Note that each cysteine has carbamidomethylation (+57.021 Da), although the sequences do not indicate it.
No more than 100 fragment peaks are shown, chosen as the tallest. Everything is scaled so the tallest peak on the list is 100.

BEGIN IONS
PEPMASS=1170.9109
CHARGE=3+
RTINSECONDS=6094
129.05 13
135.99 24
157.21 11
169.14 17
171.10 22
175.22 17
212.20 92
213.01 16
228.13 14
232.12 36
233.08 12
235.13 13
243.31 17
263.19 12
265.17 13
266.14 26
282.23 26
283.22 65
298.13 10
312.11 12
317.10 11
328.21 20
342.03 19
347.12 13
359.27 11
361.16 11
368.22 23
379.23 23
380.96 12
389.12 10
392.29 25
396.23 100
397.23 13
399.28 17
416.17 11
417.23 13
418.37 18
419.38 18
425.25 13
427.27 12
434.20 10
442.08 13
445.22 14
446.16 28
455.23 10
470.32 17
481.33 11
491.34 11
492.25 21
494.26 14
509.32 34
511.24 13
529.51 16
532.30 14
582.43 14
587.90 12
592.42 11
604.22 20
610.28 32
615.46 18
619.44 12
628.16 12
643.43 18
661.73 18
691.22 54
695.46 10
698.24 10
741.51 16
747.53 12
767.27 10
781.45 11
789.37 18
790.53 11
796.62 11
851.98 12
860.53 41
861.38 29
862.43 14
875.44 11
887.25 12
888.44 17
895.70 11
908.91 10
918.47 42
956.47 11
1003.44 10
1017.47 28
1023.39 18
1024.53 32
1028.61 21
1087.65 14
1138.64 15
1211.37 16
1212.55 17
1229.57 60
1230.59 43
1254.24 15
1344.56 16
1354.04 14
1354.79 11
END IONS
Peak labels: y1 +R (175.22), y3 +PS (359.27), y4 +S (446.16), y6 +GT (604.22), y7 +S (691.22), y9 +NI (918.47), y10 +V (1017.47), y12 +PD (1229.57), y12^2+ (615.46), y13 +D (1344.56), y16^2+ +VYI (860.53), b2 +NP (212.20), b3 +A (283.22), b4 +L (396.23), b5 +I (509.32), b6 +T (610.28), b8 +MF (888.44), b25^2+ (1354.04), y12-NH3 (1212.55), b5-NH3 (492.25), a4 (368.22), b9 or y20^2+ (1003.44), Imm-Y (135.99), b4 M+1 (397.23), y12 M+1 (1230.59)
Proposed peptide: NPALITMFDR[Deamidated]PTFSAGAVYIDPDVNISGTSPSR [85%]
Mods: citrullination on R10
Precursor error: -0.8 ppm
Matched intensity: 43%
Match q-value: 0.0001
Measured neutral mass: 3509.711 Da

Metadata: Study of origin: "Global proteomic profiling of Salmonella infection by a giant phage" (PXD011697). The sample material stems from Salmonella phage SPN3US. Conditions of this sample: material: cells; medium: M9CA medium with glucose. Peptides were produced with trypsin as the protease. The mass spectrometer was Orbitrap Fusion Lumos. Low-resolution MS/MS; allow 0.5 m/z on fragment masses.